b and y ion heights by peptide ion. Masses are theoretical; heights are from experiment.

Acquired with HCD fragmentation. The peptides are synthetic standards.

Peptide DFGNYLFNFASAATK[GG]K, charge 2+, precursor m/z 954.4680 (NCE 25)
147.113(7.0)[y1] 389.251(19.0)[y2] 434.167(17.0)[b4] 490.298(19.0)[y3]
561.336(28.0)[y4] 597.230(46.0)[b5] 632.373(15.0)[y5] 710.314(21.0)[b6]
719.405(33.0)[y6] 790.442(45.0)[y7] 823.420(32.0)[y14++] 857.383(12.0)[b7]
1051.553(65.0)[y9] 1198.621(100.0)[y10] 1311.706(59.0)[y11]

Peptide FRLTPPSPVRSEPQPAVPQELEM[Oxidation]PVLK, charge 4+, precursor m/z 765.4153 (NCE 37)
147.113(7.0)[y1] 260.197(11.0)[y2] 304.177(5.0)[b2] 308.184(4.0)[b5++]
356.711(4.0)[b6++] 400.227(6.0)[b7++] 417.261(1.0)[b3] 456.318(27.0)[y4]
488.937(4.0)[b13+++] 518.309(13.0)[b4] 563.974(1.0)[b15+++] 576.338(3.0)[b10++]
600.321(22.0)[y10++] 603.353(8.0)[y5] 619.854(1.0)[b11++] 684.375(34.0)[b12++]
685.373(9.0)[y12++] 732.396(10.0)[y6] 732.902(11.0)[b13++] 733.900(3.0)[y13++]
796.931(100.0)[b14++] 797.929(37.0)[y14++] 799.446(7.0)[b7] 845.480(16.0)[y7]
880.976(57.0)[b16++] 881.467(52.0)[y24+++] 930.510(25.0)[b17++] 974.523(13.0)[y8]
1102.581(3.0)[y9] 1107.587(1.0)[b20++] 1199.634(14.0)[y10] 1350.694(3.0)[b24++]

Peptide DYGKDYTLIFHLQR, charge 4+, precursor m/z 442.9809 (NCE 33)
175.119(19.0)[y1] 277.164(54.0)[y4++] 279.098(17.0)[b2] 303.178(21.0)[y2]
336.119(3.0)[b3] 350.698(48.0)[y5++] 407.240(29.0)[y6++] 416.262(56.0)[y3]
463.782(20.0)[y7++] 464.214(8.0)[b4] 478.602(3.0)[y11+++] 497.609(8.0)[y12+++]
514.306(11.0)[y8++] 532.268(1.0)[b13+++] 553.320(71.0)[y4] 579.241(6.0)[b5]
595.838(6.0)[y9++] 653.351(12.0)[y10++] 700.389(100.0)[y5] 742.304(5.0)[b6]
813.473(33.0)[y6] 843.352(1.0)[b7] 926.557(11.0)[y7] 1027.605(7.0)[y8]

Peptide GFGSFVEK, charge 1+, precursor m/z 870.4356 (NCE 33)
147.113(40.0)[y1] 205.097(44.0)[b2] 262.119(36.0)[b3] 276.155(66.0)[y2]
349.151(63.0)[b4] 375.224(100.0)[y3] 496.219(47.0)[b5] 522.292(56.0)[y4]
595.287(25.0)[b6] 609.324(27.0)[y5] 666.346(49.0)[y6] 724.330(11.0)[b7]

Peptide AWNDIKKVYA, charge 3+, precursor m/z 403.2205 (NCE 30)
253.118(100.0)[y2] 258.124(66.0)[b2] 361.234(88.0)[y6++] 418.747(24.0)[y7++]
475.769(97.0)[y8++] 480.282(46.0)[y4] 568.809(95.0)[y9++] 608.377(64.0)[y5]
721.461(20.0)[y6] 836.488(17.0)[y7] 950.531(17.0)[y8]

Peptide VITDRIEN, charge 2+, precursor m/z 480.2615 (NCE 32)
133.061(6.0)[y1] 213.160(12.0)[b2] 531.289(5.0)[y4] 585.336(3.0)[b5]
646.315(8.0)[y5] 747.363(100.0)[y6] 827.462(3.0)[b7] 860.447(14.0)[y7]

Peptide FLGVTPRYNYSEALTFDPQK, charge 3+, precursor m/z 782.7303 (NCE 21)
147.113(3.4)[y1] 261.160(34.5)[b2] 318.181(10.3)[b3] 372.224(15.5)[y3]
417.250(12.1)[b4] 487.251(6.9)[y4] 518.297(5.2)[b5] 606.314(3.4)[b10++]
634.320(15.5)[y5] 649.830(3.4)[b11++] 714.351(10.3)[b12++] 735.367(36.2)[y6]
749.870(25.9)[b13++] 806.412(10.3)[b14++] 848.451(17.2)[y7] 856.936(6.9)[b15++]
914.947(19.0)[y15++] 919.488(8.6)[y8] 965.471(36.2)[y16++] 987.983(1.7)[b17++]
1015.005(5.2)[y17++] 1043.516(100.0)[y18++] 1048.557(6.9)[b9] 1100.058(5.2)[y19++]
1100.539(5.2)[b19++] 1135.563(3.4)[y10] 1211.621(1.7)[b10] 1498.733(1.7)[b13]

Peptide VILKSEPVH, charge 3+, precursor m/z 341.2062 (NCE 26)
156.077(87.0)[y1] 176.603(2.0)[y3++] 213.160(11.0)[b2] 255.145(5.0)[y2]
348.687(53.0)[y6++] 352.198(57.0)[y3] 405.229(50.0)[y7++] 461.771(26.0)[y8++]
481.241(6.0)[y4] 568.273(100.0)[y5] 696.367(58.0)[y6] 767.466(5.0)[b7]
809.452(10.0)[y7]

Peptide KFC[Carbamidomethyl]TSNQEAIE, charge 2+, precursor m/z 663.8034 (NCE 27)
148.060(35.0)[y1] 261.145(52.0)[y2] 276.171(2.0)[b2] 332.182(4.0)[y3]
433.695(15.0)[b7++] 436.201(10.0)[b3] 461.224(2.0)[y4] 498.216(47.0)[b8++]
533.735(32.0)[b9++] 537.249(5.0)[b4] 590.277(3.0)[b10++] 624.281(3.0)[b5]
738.324(6.0)[b6] 866.383(13.0)[b7] 995.425(19.0)[b8] 1066.462(100.0)[b9]
1179.546(14.0)[b10]

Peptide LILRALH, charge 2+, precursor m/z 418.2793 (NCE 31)
156.077(76.0)[y1] 227.175(9.0)[b2] 269.161(4.0)[y2] 305.195(5.0)[y5++]
340.198(4.0)[y3] 361.737(19.0)[y6++] 496.299(9.0)[y4] 496.361(9.0)[b4]
567.398(23.0)[b5] 609.383(100.0)[y5] 680.482(35.0)[b6] 722.467(45.0)[y6]

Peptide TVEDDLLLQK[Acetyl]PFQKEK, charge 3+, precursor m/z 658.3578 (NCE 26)
147.113(2.0)[y1] 201.123(17.0)[b2] 276.155(2.0)[y2] 537.801(2.0)[y8++]
594.343(5.0)[y9++] 650.885(5.0)[y10++] 707.427(5.0)[y11++] 764.940(5.0)[y12++]
776.430(10.0)[y6] 822.454(17.0)[y13++] 886.975(100.0)[y14++] 936.509(4.0)[y15++]
946.536(4.0)[y7] 1074.594(5.0)[y8] 1187.678(5.0)[y9] 1300.762(1.0)[y10]

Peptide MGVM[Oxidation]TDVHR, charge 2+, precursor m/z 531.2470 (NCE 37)
175.119(68.6)[y1] 189.069(87.2)[b2] 288.138(40.7)[b3] 312.178(34.9)[y2]
387.682(27.9)[y6++] 411.246(67.4)[y3] 435.173(7.0)[b4] 437.216(5.8)[y7++]
465.727(11.6)[y8++] 526.273(40.7)[y4] 627.321(100.0)[y5] 774.356(51.2)[y6]
873.425(7.0)[y7] 930.446(23.3)[y8]

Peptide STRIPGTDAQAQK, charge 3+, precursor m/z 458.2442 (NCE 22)
147.113(30.0)[y1] 189.087(16.0)[b2] 229.640(6.0)[b4++] 237.637(7.0)[y4++]
273.156(16.0)[y5++] 275.171(9.0)[y2] 278.166(20.0)[b5++] 306.677(21.0)[b6++]
330.669(27.0)[y6++] 345.188(15.0)[b3] 346.208(52.0)[y3] 357.201(67.0)[b7++]
381.193(27.0)[y7++] 414.714(61.0)[b8++] 450.233(60.0)[b9++] 474.267(64.0)[y4]
514.262(17.0)[b10++] 514.772(12.0)[y10++] 545.304(77.0)[y5] 549.781(17.0)[b11++]
592.823(47.0)[y11++] 612.346(51.0)[b6] 613.810(10.0)[b12++] 643.347(20.0)[y12++]
660.331(100.0)[y6] 713.394(26.0)[b7] 761.379(16.0)[y7] 818.400(19.0)[y8]
828.421(19.0)[b8] 899.458(7.0)[b9] 915.453(3.0)[y9] 1098.554(1.0)[b11]